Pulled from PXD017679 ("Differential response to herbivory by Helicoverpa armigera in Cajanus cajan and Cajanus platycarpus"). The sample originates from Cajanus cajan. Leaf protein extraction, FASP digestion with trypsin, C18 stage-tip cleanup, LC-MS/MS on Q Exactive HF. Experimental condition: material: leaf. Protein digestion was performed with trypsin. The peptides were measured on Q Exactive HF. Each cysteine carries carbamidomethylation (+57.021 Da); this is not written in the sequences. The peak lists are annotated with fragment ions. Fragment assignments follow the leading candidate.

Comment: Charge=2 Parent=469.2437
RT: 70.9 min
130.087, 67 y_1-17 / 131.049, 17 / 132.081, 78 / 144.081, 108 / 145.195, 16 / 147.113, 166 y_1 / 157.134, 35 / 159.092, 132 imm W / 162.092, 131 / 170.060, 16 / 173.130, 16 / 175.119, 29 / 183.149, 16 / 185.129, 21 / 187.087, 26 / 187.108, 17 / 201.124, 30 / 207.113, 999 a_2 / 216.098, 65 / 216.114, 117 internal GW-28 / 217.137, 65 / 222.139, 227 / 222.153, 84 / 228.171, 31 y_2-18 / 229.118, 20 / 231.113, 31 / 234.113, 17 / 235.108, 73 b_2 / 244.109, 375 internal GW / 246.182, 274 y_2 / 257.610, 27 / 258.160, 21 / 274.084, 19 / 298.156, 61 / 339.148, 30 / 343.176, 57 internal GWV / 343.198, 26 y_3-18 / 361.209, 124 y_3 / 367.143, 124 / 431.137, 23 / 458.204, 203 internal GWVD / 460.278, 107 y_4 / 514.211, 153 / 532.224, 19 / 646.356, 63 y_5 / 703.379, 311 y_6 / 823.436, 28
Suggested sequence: SFGWVDVK (0.99)
Modified residues: none
Precursor error: +2.5 ppm
Protein match: NAD-dependent epimerase/dehydratase domain-containing protein (KK1_021649, A0A151TLU7)
Taxon: Cajanus cajan
Residues the ladder does not order: S1-F2